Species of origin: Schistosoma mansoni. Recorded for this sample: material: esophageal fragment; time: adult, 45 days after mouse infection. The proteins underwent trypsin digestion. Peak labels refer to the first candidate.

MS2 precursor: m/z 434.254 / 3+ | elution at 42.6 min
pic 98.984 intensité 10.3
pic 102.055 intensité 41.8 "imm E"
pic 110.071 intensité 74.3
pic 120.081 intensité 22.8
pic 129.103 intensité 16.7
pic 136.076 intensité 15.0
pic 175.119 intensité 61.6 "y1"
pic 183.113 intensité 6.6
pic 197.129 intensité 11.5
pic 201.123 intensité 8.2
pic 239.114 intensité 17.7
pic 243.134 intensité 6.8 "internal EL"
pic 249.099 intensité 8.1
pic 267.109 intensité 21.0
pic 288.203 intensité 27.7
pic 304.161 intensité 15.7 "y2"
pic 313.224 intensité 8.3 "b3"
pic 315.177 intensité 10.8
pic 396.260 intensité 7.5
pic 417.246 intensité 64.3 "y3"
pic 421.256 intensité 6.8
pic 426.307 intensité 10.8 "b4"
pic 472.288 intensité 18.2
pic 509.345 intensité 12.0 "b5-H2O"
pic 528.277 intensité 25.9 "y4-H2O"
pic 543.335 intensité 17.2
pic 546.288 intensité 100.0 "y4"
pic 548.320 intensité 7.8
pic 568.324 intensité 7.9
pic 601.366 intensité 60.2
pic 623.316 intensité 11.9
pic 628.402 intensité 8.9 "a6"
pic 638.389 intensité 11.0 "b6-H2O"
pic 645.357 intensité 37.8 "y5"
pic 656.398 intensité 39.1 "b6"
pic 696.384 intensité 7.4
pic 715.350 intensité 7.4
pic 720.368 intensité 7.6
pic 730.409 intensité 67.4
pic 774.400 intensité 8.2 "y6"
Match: KLAITEVELER
Chance of being right: 99%
Modified residues: none; Elemental formula: C57H101N15O19; Explained intensity: 49%; Bond coverage: 8 of 10